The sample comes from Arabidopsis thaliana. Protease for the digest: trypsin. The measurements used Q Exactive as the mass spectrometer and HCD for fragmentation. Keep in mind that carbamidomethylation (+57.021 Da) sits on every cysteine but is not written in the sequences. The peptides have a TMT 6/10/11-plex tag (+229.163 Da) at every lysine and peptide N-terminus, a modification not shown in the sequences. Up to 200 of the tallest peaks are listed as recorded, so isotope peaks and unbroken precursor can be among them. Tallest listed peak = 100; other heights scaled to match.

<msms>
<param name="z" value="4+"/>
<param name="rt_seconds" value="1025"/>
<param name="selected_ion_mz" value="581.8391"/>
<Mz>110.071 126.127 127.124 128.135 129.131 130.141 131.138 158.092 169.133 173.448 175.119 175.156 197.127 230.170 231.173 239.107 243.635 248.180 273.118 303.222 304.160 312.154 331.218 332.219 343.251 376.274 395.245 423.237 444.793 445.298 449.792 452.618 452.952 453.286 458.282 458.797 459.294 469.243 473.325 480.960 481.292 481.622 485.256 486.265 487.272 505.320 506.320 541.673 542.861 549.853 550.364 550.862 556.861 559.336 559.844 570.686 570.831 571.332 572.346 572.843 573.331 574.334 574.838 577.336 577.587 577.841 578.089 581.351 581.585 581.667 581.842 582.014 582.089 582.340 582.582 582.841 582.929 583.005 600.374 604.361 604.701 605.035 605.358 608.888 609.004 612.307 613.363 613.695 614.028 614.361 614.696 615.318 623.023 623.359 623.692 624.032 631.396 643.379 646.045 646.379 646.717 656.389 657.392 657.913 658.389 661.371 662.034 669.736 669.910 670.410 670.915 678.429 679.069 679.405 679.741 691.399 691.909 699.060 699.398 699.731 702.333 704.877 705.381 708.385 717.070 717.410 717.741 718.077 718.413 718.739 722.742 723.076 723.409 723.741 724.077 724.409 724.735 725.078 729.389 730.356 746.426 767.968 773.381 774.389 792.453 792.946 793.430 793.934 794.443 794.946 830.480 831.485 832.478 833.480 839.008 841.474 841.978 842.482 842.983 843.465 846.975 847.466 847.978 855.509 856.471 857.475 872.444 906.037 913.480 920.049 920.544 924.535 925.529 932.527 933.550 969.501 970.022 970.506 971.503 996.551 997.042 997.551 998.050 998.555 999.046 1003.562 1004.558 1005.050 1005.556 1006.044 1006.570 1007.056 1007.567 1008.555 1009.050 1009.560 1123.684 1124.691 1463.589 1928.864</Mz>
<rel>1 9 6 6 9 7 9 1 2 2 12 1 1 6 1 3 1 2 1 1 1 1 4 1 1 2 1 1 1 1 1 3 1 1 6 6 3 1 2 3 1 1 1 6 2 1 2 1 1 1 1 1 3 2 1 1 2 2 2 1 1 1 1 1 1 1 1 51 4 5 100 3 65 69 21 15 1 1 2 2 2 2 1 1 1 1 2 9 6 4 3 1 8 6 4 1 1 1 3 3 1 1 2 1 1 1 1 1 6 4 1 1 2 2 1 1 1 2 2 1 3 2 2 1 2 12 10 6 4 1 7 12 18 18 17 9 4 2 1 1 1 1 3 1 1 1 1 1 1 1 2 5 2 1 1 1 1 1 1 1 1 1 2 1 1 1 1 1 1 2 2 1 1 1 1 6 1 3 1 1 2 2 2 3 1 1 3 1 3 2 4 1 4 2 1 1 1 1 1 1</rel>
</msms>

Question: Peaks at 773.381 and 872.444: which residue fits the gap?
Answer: They sit 99.063 apart, and that matches valine (V) (residue mass 99.068).

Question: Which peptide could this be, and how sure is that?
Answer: LDTKPVSRPVASEPVDR - 99%

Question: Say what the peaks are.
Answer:
| m/z | ion |
|---|---|
| 175.119 | y1 |
| 486.265 | y4 |
| 243.635 | y4 2+ |
| 615.318 | y5 |
| 702.333 | y6 |
| 773.381 | y7 |
| 872.444 | y8 |
| 969.501 | y9 |
| 485.256 | y9 2+ |
| 704.877 | y13 2+ |
| 623.023 | y15 3+ |
| 661.371 | y16 3+ |
| 343.251 | b1 |
| 458.282 | b2 |
| 559.336 | b3 |
| 458.797 | b4 2+ |
| 556.861 | b6 2+ |
| 600.374 | b7 2+ |
| 678.429 | b8 2+ |
| 452.618 | b8 3+ |
| 541.673 | b11 3+ |
| 855.509 | b12 2+ |
| 570.686 | b12 3+ |
| 920.049 | b13 2+ |
| 613.695 | b13 3+ |
| 646.045 | b14 3+ |
| 679.069 | b15 3+ |
| 717.410 | b16 3+ |
| 158.092 | y1-NH3 |
| 273.118 | y2-NH3 |
| 469.243 | y4-NH3 |
| 449.792 | b4-H2O 2+ |
| 669.910 | b8-NH3 2+ |
| 767.968 | b10-NH3 2+ |
| 577.336 | parent-H2O 4+ |
| 577.587 | parent-NH3 4+ |
| 581.842 | parent 4+ |
| 169.133 | internal-PV-CO |
| 197.127 | internal-PV |
| 312.154 | internal-PVD |
| 230.170 | tag ion |
| 126.127 | reporter ion |
| 127.124 | reporter ion |
| 128.135 | reporter ion |
| 129.131 | reporter ion |
| 130.141 | reporter ion |
| 131.138 | reporter ion |
| 231.173 | tag ion M+1 |
| 452.952 | b8 3+ M+1 |
| 453.286 | b8 3+ M+2 |
| 487.272 | y4 M+1 |
| 577.841 | parent-NH3 4+ M+1 |
| 578.089 | parent-NH3 4+ M+2 |
| 582.089 | parent 4+ M+1 |
| 582.340 | parent 4+ M+2 |
| 614.028 | b13 3+ M+1 |
| 614.361 | b13 3+ M+2 |
| 614.696 | b13 3+ M+3 |
| 623.359 | y15 3+ M+1 |
| 623.692 | y15 3+ M+2 |
| 646.379 | b14 3+ M+1 |
| 646.717 | b14 3+ M+2 |
| 670.410 | b8-NH3 2+ M+1 |
| 670.915 | b8-NH3 2+ M+2 |
| 679.405 | b15 3+ M+1 |
| 679.741 | b15 3+ M+2 |
| 705.381 | y13 2+ M+1 |
| 717.741 | b16 3+ M+1 |
| 718.077 | b16 3+ M+2 |
| 718.413 | b16 3+ M+3 |
| 774.389 | y7 M+1 |
| 920.544 | b13 2+ M+1 |
| 970.506 | y9 M+1 |
| 971.503 | y9 M+2 |

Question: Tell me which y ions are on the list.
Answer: y1, y4, y5, y6, y7, y8, y9, y13, y15 and y16.

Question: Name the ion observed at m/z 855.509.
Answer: Assignment for m/z 855.509: b12 2+, i.e. the first 12 residues (LDTKPVSRPVAS), charge 2+.

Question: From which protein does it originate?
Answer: Light-regulated protein 1, chloroplastic (LIR1, Q96500), residues 91 to 107 (shared; other genes: 1).

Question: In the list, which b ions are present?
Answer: b1, b2, b3, b4, b6, b7, b8, b11, b12, b13, b14, b15 and b16.